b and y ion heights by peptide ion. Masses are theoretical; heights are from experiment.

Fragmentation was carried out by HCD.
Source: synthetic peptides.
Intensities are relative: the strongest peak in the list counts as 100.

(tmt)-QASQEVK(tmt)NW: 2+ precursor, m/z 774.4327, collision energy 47
358.229[100%] b1 / 429.266[50%] b2 / 516.298[38%] b3 / 644.357[49%] b4 / 676.398[15%] y3 / 773.399[65%] b5 /
904.509[4%] y5

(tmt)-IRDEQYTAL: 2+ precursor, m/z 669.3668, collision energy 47
132.102[48%] y1 / 203.139[24%] y2 / 304.187[1%] y3 / 343.254[39%] b1 / 372.216[100%] b4^2+ / 436.245[63%] b5^2+ /
499.355[14%] b2 / 517.777[12%] b6^2+ / 568.301[6%] b7^2+ / 614.382[19%] b3 / 743.425[43%] b4 / 871.484[21%] b5 /
995.479[2%] y8 / 1034.547[3%] b6 / 1135.594[1%] b7

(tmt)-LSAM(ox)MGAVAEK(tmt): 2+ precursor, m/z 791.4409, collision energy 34
343.254[100%] b1 / 376.276[98%] y1 / 430.286[65%] b2 / 501.323[58%] b3 / 505.318[44%] y2 / 576.355[79%] y3 /
648.359[22%] b4 / 675.424[38%] y4 / 746.461[22%] y5 / 779.399[10%] b5 / 803.482[58%] y6 / 836.421[6%] b6 /
907.458[13%] b7 / 934.523[30%] y7 / 1006.526[9%] b8 / 1077.563[7%] b9 / 1081.558[4%] y8 / 1206.606[6%] b10 /
1239.627[10%] y10

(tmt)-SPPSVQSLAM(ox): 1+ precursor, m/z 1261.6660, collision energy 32
166.053[2%] y1 / 237.090[4%] y2 / 317.202[50%] b1 / 414.255[7%] b2 / 565.265[2%] y5 / 598.340[35%] b4 /
697.408[61%] b5 / 825.467[72%] b6 / 848.418[4%] y8 / 912.499[74%] b7 / 945.471[100%] y9 / 1025.583[74%] b8 /
1096.620[70%] b9

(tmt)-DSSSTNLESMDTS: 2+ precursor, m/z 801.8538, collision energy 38
104.052[11%] imm. M / 106.050[2%] y1 / 207.098[12%] y2 / 322.124[2%] y3 / 345.197[6%] b1 / 432.229[7%] b2 /
519.261[16%] b3 / 606.293[24%] b4 / 707.341[28%] b5 / 821.384[100%] b6 / 934.468[29%] b7 / 1063.510[25%] b8 /
1150.542[9%] b9 / 1396.610[2%] b11

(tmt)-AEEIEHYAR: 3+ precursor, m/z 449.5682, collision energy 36
175.119[41%] y1 / 246.156[16%] y2 / 273.643[22%] y4^2+ / 301.207[11%] b1 / 409.219[56%] y3 / 430.250[49%] b2 /
469.743[3%] b6^2+ / 546.278[45%] y4 / 559.292[100%] b3 / 672.377[28%] b4 / 675.321[26%] y5 / 801.419[25%] b5

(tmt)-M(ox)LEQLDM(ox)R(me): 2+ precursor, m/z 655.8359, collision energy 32
189.135[15%] y1 / 336.170[100%] y2 / 377.206[11%] b1 / 451.197[1%] y3 / 490.290[5%] b2 / 619.332[9%] b3 /
692.340[3%] y5 / 747.391[7%] b4 / 821.382[2%] y6 / 860.475[4%] b5 / 934.466[4%] y7 / 975.502[41%] b6 /
1122.537[1%] b7